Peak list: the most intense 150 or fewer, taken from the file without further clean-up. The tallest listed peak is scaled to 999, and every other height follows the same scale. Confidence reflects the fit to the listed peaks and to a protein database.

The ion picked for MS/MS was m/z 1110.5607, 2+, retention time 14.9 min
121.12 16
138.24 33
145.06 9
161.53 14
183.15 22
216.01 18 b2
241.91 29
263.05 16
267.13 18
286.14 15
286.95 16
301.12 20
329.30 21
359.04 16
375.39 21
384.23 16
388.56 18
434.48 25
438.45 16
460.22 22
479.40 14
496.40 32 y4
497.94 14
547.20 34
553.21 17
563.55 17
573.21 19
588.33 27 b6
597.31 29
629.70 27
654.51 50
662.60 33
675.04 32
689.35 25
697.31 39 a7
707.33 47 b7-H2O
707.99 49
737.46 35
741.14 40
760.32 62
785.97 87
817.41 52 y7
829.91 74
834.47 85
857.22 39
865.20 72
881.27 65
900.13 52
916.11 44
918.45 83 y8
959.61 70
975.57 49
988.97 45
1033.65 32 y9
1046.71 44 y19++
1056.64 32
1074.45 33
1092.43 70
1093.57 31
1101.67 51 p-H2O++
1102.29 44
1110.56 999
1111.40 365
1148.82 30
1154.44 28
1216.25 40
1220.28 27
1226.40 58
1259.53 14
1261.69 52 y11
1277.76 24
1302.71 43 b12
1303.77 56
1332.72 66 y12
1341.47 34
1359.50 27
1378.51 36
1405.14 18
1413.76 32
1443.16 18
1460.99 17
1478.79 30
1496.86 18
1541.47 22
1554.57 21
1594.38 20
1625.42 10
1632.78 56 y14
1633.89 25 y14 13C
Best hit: KSGVTDHYALDDTHALHLAR (confident, 99%)
Modifications: none; Chemical formula: C96H150N30O31; Calculated monoisotopic mass: 2219.1083 Da; Precursor error: -0.7 ppm; Matched intensity: 15%; Cleavages seen: 9 of 19; Observed mass: 2219.107 Da; Residues the ladder does not order: G3-D6, H7-Y8, L10-D11, H14-L16, H17-R20

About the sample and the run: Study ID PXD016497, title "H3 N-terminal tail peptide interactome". Derived from Xenopus laevis. Recorded for this sample: material: egg extract; extract: biotinylated H3.3 N-terminal tail peptide pull-down, streptavidin beads. Digestion was done with trypsin. The instrument in this experiment was Orbitrap Fusion; ions were fragmented by HCD. Fragments were measured at unit resolution, so match them within 0.5 m/z.